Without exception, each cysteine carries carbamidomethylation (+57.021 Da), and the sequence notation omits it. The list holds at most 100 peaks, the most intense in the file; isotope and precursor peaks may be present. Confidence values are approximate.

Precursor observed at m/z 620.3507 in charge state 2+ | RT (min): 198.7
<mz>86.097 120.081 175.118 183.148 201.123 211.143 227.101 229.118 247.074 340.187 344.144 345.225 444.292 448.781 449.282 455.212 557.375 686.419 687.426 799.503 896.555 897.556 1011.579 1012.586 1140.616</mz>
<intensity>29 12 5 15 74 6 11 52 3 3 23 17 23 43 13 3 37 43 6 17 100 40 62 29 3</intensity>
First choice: VQ[+0.9840]DPLEIVGLR
Certainty: very high, 98%
Molecular formula: C55H94N14O18; Mass error: -0.2 ppm; Share of listed intensity explained: 96%; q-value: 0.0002; Measured neutral mass: 1238.687 Da; Residues the ladder does not order: G9-L10
Annotation: 896.555: y8+, 201.123: a2+, 1011.579: y9+, 229.118: b2+, 448.781: y8++, 686.419: y6+, 897.556: y8+ M+1, 557.375: y5+, 1012.586: y9+ M+1, 86.097: L/I immonium, 344.144: b3+, 444.292: y4+, 799.503: y7+, 345.225: y3+, 183.148: int(PL-CO), 449.282: y8++ M+1, 211.143: int(PL), 687.426: y6+ M+1, 175.118: y1+, 455.212: int(Q[+0.9840]DPL), 340.187: int(PLE), 1140.616: y10+

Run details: The material is from Pseudomonas putida KT2440. Sample details: strain: PaW85 (KT2440 isogenic); material: whole cells; genotype: rluA deletion; medium: M9 glucose + casamino acids; time: mid-log phase. The peptides come from proteins digested with trypsin. The instrument in this experiment was LTQ Orbitrap XL.